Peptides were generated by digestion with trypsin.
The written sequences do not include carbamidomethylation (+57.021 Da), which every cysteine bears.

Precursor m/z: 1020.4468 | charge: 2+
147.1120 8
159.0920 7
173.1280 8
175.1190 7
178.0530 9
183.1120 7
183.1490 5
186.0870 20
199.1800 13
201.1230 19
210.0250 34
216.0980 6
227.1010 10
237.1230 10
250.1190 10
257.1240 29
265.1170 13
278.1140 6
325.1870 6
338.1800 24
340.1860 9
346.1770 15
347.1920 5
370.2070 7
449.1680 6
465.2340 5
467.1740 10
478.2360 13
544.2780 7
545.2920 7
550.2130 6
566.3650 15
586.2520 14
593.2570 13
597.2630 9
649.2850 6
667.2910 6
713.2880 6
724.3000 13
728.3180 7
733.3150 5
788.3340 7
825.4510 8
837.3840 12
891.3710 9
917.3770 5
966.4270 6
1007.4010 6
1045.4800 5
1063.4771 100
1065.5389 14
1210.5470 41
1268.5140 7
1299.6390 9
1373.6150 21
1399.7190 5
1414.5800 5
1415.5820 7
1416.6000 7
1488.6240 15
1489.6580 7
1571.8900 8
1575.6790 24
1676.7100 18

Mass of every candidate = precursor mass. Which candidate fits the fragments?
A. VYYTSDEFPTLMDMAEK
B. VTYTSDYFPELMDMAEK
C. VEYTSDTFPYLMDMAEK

The answer is VTYTSDYFPELMDMAEK, option B.

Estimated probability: 90%
Fragment annotation: y1 147.1120 | a2 173.1280 | b2-H2O 183.1120 | b2 201.1230 | PE internal 227.1010 | TY-CO internal 237.1230 | TY internal 265.1170 | PEL internal 340.1860 | b3-H2O 346.1770 | y3 347.1920 | b4 465.2340 | YTSD internal 467.1740 | y4 478.2360 | PELMD internal 586.2520 | y5 593.2570 | y10-NH3++ 597.2630 | b6-H2O 649.2850 | b6 667.2910 | y6 724.3000 | y13++ 788.3340 | y7 837.3840 | y8 966.4270 | y9-H2O 1045.4800 | y9 1063.4771 | y10 1210.5470 | y11 1373.6150 | y12 1488.6240 | y13 1575.6790 | y14 1676.7100